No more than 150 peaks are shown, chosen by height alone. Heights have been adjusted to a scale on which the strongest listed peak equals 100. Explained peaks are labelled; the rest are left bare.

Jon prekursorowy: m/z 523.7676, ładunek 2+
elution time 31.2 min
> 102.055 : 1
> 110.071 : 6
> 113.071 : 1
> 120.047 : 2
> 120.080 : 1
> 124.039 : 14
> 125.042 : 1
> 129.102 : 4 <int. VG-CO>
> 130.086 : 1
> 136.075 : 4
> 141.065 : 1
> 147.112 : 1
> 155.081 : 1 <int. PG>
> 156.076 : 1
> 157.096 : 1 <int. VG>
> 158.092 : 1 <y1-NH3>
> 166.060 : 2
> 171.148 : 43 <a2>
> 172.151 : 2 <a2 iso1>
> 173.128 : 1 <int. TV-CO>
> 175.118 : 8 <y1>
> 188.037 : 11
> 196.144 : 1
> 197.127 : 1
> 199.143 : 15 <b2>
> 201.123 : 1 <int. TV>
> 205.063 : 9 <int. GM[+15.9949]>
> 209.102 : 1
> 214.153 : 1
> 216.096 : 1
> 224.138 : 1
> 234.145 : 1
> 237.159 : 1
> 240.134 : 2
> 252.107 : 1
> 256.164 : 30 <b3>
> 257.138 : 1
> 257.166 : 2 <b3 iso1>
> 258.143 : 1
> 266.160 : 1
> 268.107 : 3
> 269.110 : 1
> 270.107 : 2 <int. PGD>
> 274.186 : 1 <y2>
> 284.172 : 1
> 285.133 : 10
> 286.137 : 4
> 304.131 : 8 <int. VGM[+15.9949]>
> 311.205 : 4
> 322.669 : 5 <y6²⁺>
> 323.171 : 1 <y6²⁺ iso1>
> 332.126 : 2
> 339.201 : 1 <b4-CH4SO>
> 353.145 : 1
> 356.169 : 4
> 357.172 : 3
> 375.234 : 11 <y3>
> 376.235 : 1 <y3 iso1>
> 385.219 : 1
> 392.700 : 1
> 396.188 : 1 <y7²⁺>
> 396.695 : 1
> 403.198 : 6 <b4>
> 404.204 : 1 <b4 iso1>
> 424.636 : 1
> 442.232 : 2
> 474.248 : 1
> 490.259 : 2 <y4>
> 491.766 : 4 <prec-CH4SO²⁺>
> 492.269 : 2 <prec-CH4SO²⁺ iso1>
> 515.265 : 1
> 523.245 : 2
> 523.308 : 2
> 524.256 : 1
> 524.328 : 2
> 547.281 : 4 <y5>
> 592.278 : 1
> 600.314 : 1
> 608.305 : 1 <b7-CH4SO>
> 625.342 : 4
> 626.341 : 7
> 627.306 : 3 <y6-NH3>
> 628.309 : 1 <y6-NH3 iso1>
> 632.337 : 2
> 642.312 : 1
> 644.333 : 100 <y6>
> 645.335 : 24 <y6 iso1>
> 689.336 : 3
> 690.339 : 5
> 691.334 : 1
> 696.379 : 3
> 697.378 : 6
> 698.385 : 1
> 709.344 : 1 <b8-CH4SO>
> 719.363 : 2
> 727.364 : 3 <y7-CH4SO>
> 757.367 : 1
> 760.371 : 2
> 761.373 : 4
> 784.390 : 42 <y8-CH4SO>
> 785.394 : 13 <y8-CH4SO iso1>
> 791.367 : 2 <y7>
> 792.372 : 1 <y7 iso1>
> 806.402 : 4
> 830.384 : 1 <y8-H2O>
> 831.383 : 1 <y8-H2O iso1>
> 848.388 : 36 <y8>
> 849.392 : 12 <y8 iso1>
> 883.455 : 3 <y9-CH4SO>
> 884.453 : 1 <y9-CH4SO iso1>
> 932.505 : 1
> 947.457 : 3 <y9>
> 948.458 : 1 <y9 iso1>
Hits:
#1 VVGM[+15.9949]PGDTVR	almost certain
Modified residues: oxidation on M4; Calculated mass: 1045.5226 Da; Precursor error: -1.9 ppm; Intensity explained: 74%; Bond coverage: 9 of 9; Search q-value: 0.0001; Neutral mass: 1045.521 Da

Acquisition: Biological source: Vibrio cholerae O1 biovar El Tor str. N16961. Co-immunoprecipitation proteomics to identify proteins binding the small protein VcdP in Vibrio cholerae. Wild-type cells carrying an empty vector control or a SPA-tagged VcdP over-expression plasmid were pulled down with anti-FLAG antibody, in three replicates each. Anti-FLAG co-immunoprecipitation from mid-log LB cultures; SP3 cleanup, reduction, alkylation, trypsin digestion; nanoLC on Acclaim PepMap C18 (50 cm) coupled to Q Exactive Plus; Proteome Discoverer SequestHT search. Experimental condition: material: cell lysate immunoprecipitate; genotype: wild type with SPA-tagged vcdP over-expression plasmid; treatment: anti-FLAG pull-down; medium: LB; time: mid-log phase. The proteins had been digested by trypsin. MS2 spectra: HCD, acquired on Q Exactive Plus.